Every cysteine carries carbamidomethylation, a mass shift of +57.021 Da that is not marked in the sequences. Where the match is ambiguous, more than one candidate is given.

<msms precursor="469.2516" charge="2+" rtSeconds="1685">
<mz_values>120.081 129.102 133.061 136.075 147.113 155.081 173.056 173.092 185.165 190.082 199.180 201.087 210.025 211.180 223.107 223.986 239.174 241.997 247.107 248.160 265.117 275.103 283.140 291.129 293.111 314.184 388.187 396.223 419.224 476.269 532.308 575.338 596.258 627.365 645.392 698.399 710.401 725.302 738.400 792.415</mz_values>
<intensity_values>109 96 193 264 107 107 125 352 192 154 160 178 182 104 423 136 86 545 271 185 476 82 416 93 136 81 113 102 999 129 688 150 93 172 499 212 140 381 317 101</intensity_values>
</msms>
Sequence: EYLIGNTK (firm, 99%)
Modified residues: none
Calculated monoisotopic mass: 936.4916 Da
Precursor error: -3.2 ppm
Explained intensity: 39%
Bond coverage: 5 of 7
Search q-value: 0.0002
Residues whose order the peaks leave open: E1-Y2, G5-N6
Fragment assignments: 129.102 y1-H2O, 136.075 imm(Y), 147.113 y1, 248.160 y2, 265.117 a2, 275.103 b2-H2O, 293.111 b2, 388.187 b3-H2O, 419.224 y4, 532.308 y5, 645.392 y6

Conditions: Digestion protease: trypsin. Instrument used: LTQ Orbitrap Elite. Fragmentation used: HCD.